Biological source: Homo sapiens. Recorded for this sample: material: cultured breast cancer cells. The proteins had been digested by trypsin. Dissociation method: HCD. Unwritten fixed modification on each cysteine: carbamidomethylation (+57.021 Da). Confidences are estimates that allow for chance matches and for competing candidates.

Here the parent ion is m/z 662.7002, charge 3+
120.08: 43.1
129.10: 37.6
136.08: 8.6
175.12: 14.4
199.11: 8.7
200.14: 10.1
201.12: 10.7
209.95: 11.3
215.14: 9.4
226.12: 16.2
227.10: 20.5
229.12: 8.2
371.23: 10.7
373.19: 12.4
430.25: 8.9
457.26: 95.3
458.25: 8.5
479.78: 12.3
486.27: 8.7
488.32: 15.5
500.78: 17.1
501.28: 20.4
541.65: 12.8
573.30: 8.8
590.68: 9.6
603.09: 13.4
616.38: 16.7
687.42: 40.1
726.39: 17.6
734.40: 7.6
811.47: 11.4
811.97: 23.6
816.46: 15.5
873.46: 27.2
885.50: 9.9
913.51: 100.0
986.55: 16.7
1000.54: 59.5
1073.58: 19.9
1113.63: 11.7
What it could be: {"AKLGMPQFLSPEAQSLLR": "99%"}
Mods: none | Chemical formula: C89H148N24O25S | Precursor error: +1.0 ppm | Bonds covered: 11 of 17 | Protein match: Ribosomal protein S6 kinase alpha-3 (RPS6KA3, P51812) | Precursor neutral mass: 1985.079 Da
Fragment matches: 175.12 y1 | 488.32 y4 | 616.38 y5 | 687.42 y6 | 816.46 y7 | 913.51 y8 | 457.26 y8^2 | 1000.54 y9 | 500.78 y9^2 | 1113.63 y10 | 200.14 b2 | 501.28 b5 | 726.39 b7 | 873.46 b8 | 986.55 b9 | 1073.58 b10 | 734.40 y13-18^2 | 199.11 internal-PE-28 | 201.12 internal-LS | 226.12 internal-PQ | 227.10 internal-PE | 373.19 internal-PQF | 430.25 internal-KLGM | 486.27 internal-PQFL | 573.30 internal-PQFLS | 120.08 immonium F